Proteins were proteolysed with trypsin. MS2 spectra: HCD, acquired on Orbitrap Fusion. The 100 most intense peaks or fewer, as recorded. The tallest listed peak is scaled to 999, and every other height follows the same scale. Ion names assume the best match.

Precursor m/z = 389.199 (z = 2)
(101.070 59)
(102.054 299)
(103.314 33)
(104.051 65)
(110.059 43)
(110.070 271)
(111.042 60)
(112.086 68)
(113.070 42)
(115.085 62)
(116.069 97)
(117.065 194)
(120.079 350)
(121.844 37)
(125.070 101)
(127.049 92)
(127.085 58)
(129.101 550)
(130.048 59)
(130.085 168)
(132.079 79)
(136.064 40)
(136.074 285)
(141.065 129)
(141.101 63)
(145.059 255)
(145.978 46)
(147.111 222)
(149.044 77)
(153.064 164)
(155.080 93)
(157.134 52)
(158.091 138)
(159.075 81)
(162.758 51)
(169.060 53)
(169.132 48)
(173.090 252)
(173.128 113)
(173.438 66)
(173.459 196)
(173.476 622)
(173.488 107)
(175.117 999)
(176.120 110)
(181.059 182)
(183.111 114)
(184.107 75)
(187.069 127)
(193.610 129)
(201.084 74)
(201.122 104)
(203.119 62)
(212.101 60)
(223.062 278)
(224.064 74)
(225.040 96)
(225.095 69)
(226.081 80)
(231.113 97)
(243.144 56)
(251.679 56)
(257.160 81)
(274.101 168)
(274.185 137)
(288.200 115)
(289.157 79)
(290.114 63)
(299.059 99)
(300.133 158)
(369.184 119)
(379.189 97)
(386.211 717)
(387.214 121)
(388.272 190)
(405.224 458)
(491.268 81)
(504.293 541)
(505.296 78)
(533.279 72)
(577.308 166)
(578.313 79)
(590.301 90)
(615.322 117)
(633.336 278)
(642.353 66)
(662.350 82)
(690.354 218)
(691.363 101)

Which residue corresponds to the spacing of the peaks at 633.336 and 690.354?
Taking the difference yields 57.018, in agreement with glycine (G), residue mass 57.021.

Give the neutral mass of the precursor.
The calculation (m/z − 1.00728) × 2 returns 776.383 Da.

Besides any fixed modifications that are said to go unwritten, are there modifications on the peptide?
No.

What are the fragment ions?
175.117 y1 +R; 274.185 y2 +V; 405.224 y3 +M; 504.293 y4 +V; 633.336 y5 +E; 690.354 y6 +G; 145.059 b2 +SG; 274.101 b3 +E; 158.091 y1-NH3; 257.160 y2-NH3; 387.214 y3-H2O; 615.322 y5-H2O; 127.049 b2-H2O; 117.065 a2; 102.054 Imm-E; 104.051 Imm-M; 112.086 Imm-R-NH3; 176.120 y1 13C; 505.296 y4 13C; 691.363 y6 13C

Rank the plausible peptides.
SGEVMVR
Match confidence: near certain, 99%

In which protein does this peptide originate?
Enoyl reductase (ER) domain-containing protein (H4Q32_010288, A0ABQ8MUC1), residues 99 to 105.